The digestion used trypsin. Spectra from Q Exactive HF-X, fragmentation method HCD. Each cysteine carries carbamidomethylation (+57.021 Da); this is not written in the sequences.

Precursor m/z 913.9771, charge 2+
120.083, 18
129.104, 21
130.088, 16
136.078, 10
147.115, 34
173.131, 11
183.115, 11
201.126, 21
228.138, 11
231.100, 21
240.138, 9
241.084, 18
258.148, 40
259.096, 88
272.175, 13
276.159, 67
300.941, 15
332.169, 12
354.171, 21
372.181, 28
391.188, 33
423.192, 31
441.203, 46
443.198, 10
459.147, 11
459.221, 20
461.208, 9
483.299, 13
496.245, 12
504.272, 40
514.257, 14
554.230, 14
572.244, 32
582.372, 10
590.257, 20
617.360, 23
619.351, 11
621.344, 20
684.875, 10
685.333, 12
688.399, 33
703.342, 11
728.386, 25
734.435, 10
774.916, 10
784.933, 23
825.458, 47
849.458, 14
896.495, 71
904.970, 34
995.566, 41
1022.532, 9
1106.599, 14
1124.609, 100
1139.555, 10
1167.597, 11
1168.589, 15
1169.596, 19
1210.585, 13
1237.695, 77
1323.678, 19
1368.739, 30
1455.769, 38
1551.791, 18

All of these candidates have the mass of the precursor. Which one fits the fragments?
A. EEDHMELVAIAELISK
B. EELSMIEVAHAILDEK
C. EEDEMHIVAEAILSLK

Option B, EELSMIEVAHAILDEK. Number of matched b and y ions: 4 for A, 26 for B and 4 for C.

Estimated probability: 99%
Peak labels:
ion	m/z
y1	147.115
y2	276.159
y3	391.188
y4	504.272
y5	617.360
y6	688.399
y7	825.458
y8	896.495
y9	995.566
y10	1124.609
y11	1237.695
y11++	619.351
y12	1368.739
y12++	684.875
y13	1455.769
y13++	728.386
y14++	784.933
y15++	849.458
b2	259.096
b3	372.181
b5	590.257
b6	703.342
b10	1139.555
b11	1210.585
b12	1323.678
b14	1551.791
y1-H2O	129.104
y1-NH3	130.088
y2-H2O	258.148
y10-H2O	1106.599
b2-H2O	241.084
b3-H2O	354.171
b4-H2O	441.203
b5-H2O	572.244
b6-H2O	685.333
a2	231.100
precursor-H2O++	904.970
internal-LS-CO	173.131
internal-LS-H2O	183.115
internal-LS	201.126
internal-LSM	332.169